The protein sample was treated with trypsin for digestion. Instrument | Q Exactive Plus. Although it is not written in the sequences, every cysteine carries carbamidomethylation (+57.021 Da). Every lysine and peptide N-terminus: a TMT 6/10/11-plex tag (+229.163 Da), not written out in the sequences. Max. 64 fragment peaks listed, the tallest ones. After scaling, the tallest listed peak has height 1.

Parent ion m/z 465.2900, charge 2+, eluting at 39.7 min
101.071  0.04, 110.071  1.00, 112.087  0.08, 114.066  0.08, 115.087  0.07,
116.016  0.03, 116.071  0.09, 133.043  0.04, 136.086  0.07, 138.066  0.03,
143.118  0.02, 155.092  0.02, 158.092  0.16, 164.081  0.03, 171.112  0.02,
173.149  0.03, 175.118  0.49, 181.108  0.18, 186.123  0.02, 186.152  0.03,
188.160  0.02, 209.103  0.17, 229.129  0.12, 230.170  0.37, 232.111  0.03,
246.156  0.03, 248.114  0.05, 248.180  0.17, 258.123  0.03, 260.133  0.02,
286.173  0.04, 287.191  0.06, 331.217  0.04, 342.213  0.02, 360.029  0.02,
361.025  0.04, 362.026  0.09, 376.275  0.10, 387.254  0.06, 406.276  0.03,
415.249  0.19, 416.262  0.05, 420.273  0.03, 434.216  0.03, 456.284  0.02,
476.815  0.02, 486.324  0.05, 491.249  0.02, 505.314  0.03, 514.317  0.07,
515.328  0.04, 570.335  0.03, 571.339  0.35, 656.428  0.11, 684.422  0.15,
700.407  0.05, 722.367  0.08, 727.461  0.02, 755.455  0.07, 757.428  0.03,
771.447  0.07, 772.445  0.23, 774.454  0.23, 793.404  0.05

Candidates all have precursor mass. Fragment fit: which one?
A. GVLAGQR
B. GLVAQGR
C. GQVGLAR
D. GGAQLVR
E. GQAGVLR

C, sequence GQVGLAR. Match counts for b and y ions: 3 for A, 3 for B, 10 for C, 5 for D and 5 for E.

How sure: almost certain, 98%
Identified fragments: imm(Q) = 101.071, imm(R-NH3) = 112.087, y1-NH3+ = 158.092, y1+ = 175.118, y2-NH3+ = 229.129, intact tag = 230.170, y2+ = 246.156, b1+ = 287.191, y3-NH3+ = 342.213, a2+ = 387.254, b2+ = 415.249, y4+ = 416.262, precursor-H2O++ = 456.284, a3+ = 486.324, b3+ = 514.317, y5+ = 515.328, b4+ = 571.339, a5+ = 656.428, b5+ = 684.422, a6+ = 727.461, b6+ = 755.455